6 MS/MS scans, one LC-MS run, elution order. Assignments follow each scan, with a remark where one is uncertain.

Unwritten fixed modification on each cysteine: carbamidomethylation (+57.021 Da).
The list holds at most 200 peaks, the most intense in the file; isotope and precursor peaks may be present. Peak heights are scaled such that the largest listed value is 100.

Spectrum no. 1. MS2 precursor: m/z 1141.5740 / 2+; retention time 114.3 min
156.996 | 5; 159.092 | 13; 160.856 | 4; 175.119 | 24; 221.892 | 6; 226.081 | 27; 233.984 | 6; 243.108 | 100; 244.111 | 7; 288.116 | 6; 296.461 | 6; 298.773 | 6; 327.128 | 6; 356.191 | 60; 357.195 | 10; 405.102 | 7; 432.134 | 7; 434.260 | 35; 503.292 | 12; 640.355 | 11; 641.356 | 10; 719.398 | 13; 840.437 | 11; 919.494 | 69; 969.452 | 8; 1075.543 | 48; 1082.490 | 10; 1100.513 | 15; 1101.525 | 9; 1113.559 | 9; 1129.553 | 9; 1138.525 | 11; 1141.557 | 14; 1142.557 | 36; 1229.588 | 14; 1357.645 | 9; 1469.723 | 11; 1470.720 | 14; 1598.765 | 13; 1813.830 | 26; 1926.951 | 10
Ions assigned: [(175.119, "y1 +R"), (503.292, "y4 +NTL"), (640.355, "y5 +H"), (840.437, "y7 +AE"), (1100.513, "y9 +ME"), (1469.723, "y12 +LQQ"), (243.108, "b2 +NQ"), (356.191, "b3 +I"), (1082.490, "y9-18"), (1075.543, "y18-17^2"), (226.081, "b2-17"), (244.111, "b2 iso1"), (357.195, "b3 iso1"), (641.356, "y5 iso1"), (1101.525, "y9 iso1"), (1470.720, "y12 iso1")]
Candidate: NQILSQQLQQMEAEHNTLR via the M+1 peak (weak, 45%); NQILSQQLQ[Deamidated]QMEAEHNTLR (very weak, 15%); NQILSQQLQQ[Deamidated]MEAEHNTLR (very weak, 15%); NQILSQQ[Deamidated]LQQMEAEHNTLR (very weak, 15%)

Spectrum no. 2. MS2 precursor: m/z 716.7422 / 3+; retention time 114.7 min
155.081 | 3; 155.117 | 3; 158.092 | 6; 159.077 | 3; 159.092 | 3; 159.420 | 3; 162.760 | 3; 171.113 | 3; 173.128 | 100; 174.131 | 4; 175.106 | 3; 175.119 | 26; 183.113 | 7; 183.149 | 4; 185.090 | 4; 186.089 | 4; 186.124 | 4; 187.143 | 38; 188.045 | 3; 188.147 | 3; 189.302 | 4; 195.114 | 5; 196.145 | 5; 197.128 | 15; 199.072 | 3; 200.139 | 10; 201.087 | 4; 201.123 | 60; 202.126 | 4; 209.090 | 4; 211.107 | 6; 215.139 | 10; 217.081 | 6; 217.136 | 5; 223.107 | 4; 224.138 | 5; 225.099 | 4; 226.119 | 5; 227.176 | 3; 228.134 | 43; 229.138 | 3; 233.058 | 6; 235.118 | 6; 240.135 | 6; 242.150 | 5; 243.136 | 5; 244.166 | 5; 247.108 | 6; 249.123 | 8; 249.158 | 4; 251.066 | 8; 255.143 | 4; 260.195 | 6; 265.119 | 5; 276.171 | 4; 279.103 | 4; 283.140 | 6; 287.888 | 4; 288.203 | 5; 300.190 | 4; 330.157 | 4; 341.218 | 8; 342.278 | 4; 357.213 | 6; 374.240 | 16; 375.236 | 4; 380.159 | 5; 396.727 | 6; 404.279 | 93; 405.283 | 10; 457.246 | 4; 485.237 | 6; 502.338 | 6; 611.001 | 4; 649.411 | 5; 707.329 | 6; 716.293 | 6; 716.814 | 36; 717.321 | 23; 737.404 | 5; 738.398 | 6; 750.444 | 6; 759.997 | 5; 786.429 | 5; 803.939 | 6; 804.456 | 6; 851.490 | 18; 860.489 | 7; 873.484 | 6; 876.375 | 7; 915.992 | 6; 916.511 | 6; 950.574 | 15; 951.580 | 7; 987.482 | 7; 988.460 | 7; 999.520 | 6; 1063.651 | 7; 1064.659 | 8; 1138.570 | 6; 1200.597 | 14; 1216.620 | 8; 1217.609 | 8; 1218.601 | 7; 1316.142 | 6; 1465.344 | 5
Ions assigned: [(260.195, "y2 +IK"), (374.240, "y3 +N"), (502.338, "y4 +K"), (649.411, "y5 +F"), (750.444, "y6 +T"), (851.490, "y7 +T"), (950.574, "y8 +V"), (1063.651, "y9 +L"), (803.939, "y14^2"), (860.489, "y15^2 +L"), (201.123, "b2 +TV"), (300.190, "b3 +V"), (357.213, "y3-17"), (915.992, "y16-17^2"), (183.113, "b2-18"), (173.128, "a2"), (341.218, "int(VQL)"), (174.131, "a2 iso1"), (202.126, "b2 iso1"), (951.580, "y8 iso1"), (1064.659, "y9 iso1")]
Candidate: TVVQLEGDNKLVTTFKNIK via the M+1 peak (strong, 90%)
PTMs: none | Elemental formula: C96H163N25O30

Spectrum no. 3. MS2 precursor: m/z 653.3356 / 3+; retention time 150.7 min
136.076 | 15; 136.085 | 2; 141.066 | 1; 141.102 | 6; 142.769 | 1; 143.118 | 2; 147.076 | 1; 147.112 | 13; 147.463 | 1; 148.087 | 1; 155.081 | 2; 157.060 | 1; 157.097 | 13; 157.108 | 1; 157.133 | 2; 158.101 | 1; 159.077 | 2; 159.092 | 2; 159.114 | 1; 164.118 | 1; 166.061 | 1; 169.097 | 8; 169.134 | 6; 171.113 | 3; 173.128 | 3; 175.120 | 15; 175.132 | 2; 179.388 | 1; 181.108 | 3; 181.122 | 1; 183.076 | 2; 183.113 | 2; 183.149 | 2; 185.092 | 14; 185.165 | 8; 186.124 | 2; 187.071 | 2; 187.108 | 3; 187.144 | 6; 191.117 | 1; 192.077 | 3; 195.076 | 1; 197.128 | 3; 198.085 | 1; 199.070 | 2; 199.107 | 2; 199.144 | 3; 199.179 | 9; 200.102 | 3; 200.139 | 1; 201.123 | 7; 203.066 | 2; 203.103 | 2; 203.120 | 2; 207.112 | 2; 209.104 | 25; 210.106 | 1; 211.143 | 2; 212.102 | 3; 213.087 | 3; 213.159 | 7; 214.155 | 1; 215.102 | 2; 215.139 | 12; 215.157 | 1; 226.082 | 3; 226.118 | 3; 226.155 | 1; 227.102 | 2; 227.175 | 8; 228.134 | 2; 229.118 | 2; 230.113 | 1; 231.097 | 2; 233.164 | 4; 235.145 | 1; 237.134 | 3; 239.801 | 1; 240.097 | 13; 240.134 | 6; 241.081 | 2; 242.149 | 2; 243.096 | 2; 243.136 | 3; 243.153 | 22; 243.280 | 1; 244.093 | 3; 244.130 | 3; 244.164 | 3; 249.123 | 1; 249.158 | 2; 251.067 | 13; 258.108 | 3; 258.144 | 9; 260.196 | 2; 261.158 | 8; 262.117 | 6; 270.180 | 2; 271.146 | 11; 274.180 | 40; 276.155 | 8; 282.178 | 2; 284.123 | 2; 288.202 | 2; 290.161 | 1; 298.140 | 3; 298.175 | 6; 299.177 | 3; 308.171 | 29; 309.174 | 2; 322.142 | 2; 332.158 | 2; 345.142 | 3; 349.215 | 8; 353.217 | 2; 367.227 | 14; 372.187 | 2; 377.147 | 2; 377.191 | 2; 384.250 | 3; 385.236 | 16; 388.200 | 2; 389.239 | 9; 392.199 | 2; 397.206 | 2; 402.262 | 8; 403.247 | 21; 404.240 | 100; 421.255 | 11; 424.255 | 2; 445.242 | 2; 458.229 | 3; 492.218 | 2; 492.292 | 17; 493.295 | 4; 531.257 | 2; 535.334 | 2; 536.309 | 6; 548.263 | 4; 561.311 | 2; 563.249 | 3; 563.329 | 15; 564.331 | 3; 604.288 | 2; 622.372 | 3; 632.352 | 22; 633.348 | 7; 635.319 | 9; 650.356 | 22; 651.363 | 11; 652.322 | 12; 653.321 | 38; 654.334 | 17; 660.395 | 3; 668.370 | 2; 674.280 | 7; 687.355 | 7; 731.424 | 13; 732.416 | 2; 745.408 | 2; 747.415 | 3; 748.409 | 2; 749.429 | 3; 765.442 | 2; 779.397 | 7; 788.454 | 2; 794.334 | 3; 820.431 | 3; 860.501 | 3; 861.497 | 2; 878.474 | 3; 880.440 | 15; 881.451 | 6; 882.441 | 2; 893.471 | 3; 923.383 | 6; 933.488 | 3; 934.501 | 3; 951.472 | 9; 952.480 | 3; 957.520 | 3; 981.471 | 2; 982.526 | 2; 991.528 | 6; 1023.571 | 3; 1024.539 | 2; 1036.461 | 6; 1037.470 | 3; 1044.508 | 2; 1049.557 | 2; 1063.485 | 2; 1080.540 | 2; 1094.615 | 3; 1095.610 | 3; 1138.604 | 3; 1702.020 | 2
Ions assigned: [(147.112, "y1 +K"), (276.155, "y2 +E"), (389.239, "y3 +L"), (536.309, "y4 +F"), (779.397, "y6 +EN"), (880.440, "y7 +T"), (951.472, "y8 +A"), (209.104, "b2 +AH"), (308.171, "b3 +V"), (421.255, "b4 +L"), (492.292, "b5 +A"), (563.329, "b6 +A"), (650.356, "b7 +S"), (749.429, "b8 +V"), (878.474, "b9 +E"), (258.144, "y2-18"), (290.161, "b3-18"), (403.247, "b4-18"), (632.352, "b7-18"), (731.424, "b8-18"), (181.108, "a2"), (535.334, "a6"), (212.102, "int(AAS-18)"), (230.113, "int(AAS)"), (345.142, "int(TEN)"), (210.106, "b2 iso1"), (309.174, "b3 iso1"), (493.295, "b5 iso1"), (564.331, "b6 iso1"), (651.363, "b7 iso1"), (881.451, "y7 iso1"), (952.480, "y8 iso1")]
Candidate: AHVLAASVEQATENFLEK via the M+1 peak (weak, 55%); AHVLAASVEQ[Deamidated]ATENFLEK (very weak, 35%)

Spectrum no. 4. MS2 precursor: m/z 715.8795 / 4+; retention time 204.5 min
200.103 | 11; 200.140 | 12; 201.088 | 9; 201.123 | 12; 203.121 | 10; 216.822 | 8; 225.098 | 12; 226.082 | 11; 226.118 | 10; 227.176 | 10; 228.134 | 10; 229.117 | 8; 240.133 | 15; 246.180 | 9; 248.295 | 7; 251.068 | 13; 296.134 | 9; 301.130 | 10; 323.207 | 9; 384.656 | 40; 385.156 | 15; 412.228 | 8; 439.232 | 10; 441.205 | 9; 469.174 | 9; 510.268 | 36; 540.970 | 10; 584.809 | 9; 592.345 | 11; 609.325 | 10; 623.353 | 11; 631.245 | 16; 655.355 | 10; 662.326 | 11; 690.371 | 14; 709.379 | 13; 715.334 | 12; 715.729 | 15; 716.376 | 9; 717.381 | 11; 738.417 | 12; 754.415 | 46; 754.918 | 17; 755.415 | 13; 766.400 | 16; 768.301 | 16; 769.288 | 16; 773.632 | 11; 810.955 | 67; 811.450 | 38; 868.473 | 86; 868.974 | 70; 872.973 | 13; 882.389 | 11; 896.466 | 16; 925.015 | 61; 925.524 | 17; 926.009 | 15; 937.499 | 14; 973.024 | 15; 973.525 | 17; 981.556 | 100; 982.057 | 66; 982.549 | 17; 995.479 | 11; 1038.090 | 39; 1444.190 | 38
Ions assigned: [(439.232, "y3 +TYR"), (510.268, "y4 +A"), (623.353, "y5 +I"), (690.371, "y11^2"), (754.415, "y12^2 +K"), (810.955, "y13^2 +I"), (540.970, "y13^3"), (868.473, "y14^2 +D"), (925.015, "y15^2 +L"), (981.556, "y16^2 +L"), (1038.090, "y17^2 +I"), (655.355, "y21^4"), (225.098, "b2-18"), (226.082, "b2-17"), (469.174, "b4-17"), (631.245, "b5-18"), (768.301, "b6-18"), (769.288, "b6-17"), (384.656, "b6-18^2"), (441.205, "b7-18^2"), (201.123, "int(LD-28)"), (227.176, "int(IL)"), (229.117, "int(LD)"), (301.130, "int(YH)"), (385.156, "b6-18^2 iso1"), (754.918, "y12^2 iso1"), (755.415, "y12^2 iso2"), (811.450, "y13^2 iso1"), (868.974, "y14^2 iso1"), (925.524, "y15^2 iso1"), (982.057, "y16^2 iso1")]
Candidate: QNNEYHILLDIKTRLEQEIATYR (strong, 90%)
PTMs: none | Elemental formula: C126H202N36O40 | Precursor mass error: +0.3 ppm

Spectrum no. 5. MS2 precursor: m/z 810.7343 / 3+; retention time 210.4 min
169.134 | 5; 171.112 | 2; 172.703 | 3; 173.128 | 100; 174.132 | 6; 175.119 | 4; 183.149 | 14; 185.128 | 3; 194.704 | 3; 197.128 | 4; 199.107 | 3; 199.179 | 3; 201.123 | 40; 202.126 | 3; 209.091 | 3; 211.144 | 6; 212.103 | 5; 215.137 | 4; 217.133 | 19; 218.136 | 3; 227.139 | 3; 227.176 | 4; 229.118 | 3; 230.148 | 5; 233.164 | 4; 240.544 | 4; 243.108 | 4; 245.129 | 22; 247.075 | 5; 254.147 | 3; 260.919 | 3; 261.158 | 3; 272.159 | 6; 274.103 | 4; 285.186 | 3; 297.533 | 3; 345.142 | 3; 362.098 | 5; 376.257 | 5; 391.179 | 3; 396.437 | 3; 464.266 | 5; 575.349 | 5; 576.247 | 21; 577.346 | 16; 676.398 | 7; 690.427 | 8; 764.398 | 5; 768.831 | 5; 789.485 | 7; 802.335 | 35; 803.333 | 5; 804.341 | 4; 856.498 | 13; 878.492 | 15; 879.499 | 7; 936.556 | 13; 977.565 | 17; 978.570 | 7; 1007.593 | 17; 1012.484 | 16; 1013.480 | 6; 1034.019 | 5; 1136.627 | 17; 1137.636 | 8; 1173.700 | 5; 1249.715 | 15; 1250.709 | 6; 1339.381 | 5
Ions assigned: [(376.257, "y3 +TKK"), (575.349, "y5 +AQ"), (676.398, "y6 +T"), (789.485, "y7 +L"), (936.556, "y8 +F"), (1007.593, "y9 +A"), (1136.627, "y10 +E"), (1249.715, "y11 +L"), (201.123, "b2 +SI"), (272.159, "b3 +A"), (254.147, "b3-18"), (173.128, "a2"), (185.128, "int(IA)"), (197.128, "int(LT-18)"), (215.137, "int(LT)"), (230.148, "int(TK)"), (233.164, "int(FL-28)"), (247.075, "int(DM)"), (261.158, "int(FL)"), (274.103, "int(SAD)"), (345.142, "int(ASAD)"), (174.132, "a2 iso1"), (202.126, "b2 iso1"), (1137.636, "y10 iso1"), (1250.709, "y11 iso1")]
Candidate: SIASADMDFN[Deamidated]QLEAFLTAQTKK (weak, 40%); SIASADMDFNQ[Deamidated]LEAFLTAQTKK (very weak, 30%); SIASADMDFNQLEAFLTAQTKK via the M+1 peak (very weak, 20%)

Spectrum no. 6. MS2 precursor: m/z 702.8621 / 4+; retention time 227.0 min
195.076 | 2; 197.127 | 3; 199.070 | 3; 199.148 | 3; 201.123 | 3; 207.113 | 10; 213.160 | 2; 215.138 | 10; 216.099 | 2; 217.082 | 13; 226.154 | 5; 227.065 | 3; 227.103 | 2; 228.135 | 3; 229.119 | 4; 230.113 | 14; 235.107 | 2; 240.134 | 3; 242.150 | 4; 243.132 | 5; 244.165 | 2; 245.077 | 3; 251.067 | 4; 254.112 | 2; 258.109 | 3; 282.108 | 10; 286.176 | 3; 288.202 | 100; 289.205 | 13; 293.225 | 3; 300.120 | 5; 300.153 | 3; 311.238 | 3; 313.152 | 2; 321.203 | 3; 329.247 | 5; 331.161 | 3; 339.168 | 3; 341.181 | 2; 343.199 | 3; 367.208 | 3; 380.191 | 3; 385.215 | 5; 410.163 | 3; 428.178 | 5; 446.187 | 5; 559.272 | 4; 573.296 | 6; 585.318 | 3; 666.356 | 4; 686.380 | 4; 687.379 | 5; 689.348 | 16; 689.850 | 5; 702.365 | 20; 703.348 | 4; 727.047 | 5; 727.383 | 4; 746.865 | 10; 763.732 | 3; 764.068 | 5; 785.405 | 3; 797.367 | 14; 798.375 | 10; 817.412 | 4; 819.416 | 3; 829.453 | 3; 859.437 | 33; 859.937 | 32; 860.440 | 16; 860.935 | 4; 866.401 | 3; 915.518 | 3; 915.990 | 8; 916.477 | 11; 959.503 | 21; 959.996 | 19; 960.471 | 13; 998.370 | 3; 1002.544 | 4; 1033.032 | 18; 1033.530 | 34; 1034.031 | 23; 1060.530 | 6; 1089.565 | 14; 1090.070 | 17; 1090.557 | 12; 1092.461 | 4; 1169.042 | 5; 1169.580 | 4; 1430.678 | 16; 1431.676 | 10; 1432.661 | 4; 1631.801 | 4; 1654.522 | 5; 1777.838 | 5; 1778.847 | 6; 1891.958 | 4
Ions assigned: [(288.202, "y2 +IR"), (915.518, "y7"), (689.348, "y10^2 +FWE"), (746.865, "y11^2 +D"), (859.437, "y13^2 +PK"), (573.296, "y13^3"), (915.990, "y14^2 +L"), (959.503, "y15^2 +S"), (1033.032, "y16^2 +F"), (1089.565, "y17^2 +L"), (300.153, "b3 +AID"), (385.215, "y3-18"), (960.471, "b9-18"), (199.070, "int(DT-18)"), (201.123, "int(SL)"), (207.113, "int(FS-28)"), (217.082, "int(DT)"), (226.154, "int(PK)"), (229.119, "int(ID)"), (230.113, "int(EQ-28)"), (235.107, "int(FS)"), (258.109, "int(EQ)"), (341.181, "int(PKD)"), (289.205, "y2 iso1"), (689.850, "y10^2 iso1"), (859.937, "y13^2 iso1"), (860.440, "y13^2 iso2"), (860.935, "y13^2 iso3"), (1033.530, "y16^2 iso1"), (1034.031, "y16^2 iso2"), (1090.070, "y17^2 iso1")]
Candidate: AIDTTQ[Deamidated]LFSLPKDFWEQEVRDIR (weak, 45%); AIDTTQLFSLPKDFWEQEVRDIR via the M+1 peak (weak, 45%)

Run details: Sampled organism(s): Homo sapiens. Sample conditions: material: colon mucosa biopsy; clinical group: rheumatoid arthritis, gastrointestinal healthy; method: label-free LC-MS/MS, Q Exactive Plus, positive DDA. Digestion: trypsin. The fragmentation method was HCD.